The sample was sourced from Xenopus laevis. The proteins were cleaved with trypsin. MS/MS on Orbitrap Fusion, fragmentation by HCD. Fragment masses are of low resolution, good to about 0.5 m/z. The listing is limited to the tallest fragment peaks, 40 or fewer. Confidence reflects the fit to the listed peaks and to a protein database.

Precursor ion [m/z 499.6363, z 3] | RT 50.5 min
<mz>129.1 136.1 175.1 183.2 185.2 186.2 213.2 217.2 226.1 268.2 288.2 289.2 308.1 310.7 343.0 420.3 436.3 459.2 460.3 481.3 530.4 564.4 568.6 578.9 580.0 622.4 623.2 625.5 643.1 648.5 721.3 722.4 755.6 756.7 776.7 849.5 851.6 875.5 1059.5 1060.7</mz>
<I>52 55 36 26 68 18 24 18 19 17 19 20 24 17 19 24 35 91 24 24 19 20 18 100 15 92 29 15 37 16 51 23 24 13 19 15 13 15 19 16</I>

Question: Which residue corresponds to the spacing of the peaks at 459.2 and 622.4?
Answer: It works out to 163.2, which fits tyrosine (Y) (residue mass 163.1).

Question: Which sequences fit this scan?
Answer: LVKPPIQVYGLGGR (0.99)

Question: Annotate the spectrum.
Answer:
| m/z | ion |
|---|---|
| 136.1 | Y immonium |
| 175.1 | y1 |
| 185.2 | a2 |
| 213.2 | b2 |
| 268.2 | b5^2 |
| 289.2 | y3 |
| 420.3 | b4-18 |
| 459.2 | y5 |
| 460.3 | y5 13C |
| 530.4 | y10^2 |
| 578.9 | y11^2 |
| 622.4 | y6 |
| 623.2 | y6 13C |
| 643.1 | y12^2 |
| 648.5 | b6 |
| 721.3 | y7 |
| 722.4 | y7 13C |
| 776.7 | b7 |
| 849.5 | y8 |
| 875.5 | b8 |
| 1059.5 | y10 |

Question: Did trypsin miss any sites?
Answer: The peptide contains none.

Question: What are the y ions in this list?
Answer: y1, y3, y5, y6, y7, y8, y10, y11 and y12.